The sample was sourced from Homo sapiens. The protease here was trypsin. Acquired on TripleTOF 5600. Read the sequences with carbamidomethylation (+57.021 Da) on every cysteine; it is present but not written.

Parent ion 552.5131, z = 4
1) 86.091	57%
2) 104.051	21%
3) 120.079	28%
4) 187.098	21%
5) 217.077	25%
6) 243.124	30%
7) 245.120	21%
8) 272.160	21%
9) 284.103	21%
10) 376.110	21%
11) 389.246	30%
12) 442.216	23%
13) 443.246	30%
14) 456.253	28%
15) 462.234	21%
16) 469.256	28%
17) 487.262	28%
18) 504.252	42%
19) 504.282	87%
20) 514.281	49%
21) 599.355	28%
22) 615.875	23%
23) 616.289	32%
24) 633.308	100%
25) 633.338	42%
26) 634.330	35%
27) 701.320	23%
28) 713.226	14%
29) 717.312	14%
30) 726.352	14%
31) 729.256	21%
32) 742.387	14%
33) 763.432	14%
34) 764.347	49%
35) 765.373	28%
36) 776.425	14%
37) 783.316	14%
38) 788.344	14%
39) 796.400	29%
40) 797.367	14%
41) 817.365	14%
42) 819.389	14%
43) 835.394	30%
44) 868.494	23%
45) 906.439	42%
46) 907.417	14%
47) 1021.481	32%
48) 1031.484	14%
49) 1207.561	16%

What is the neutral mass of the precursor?
It is 2206.023 Da, since (m/z − 1.00728) × 4 gives that value.

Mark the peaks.
  104.051 imm M
  272.160 b_3
  389.246 y_3
  443.246 int(SEIL)
  504.282 y_4
  514.281 b_5
  616.289 y_5-NH3
  633.308 y_5
  764.347 y_6
  835.394 y_7
  906.439 y_8
  1021.481 y_9
  1207.561 y_10

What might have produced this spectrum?
LASEILMQNWDAAMEDLTR, probability 99%

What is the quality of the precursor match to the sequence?
Theory gives m/z 552.5172; the error is then -7.5 ppm.

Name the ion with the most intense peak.
The peak at m/z 633.308 is the ion y_5, which here means the last 5 residues (EDLTR), charge 1+.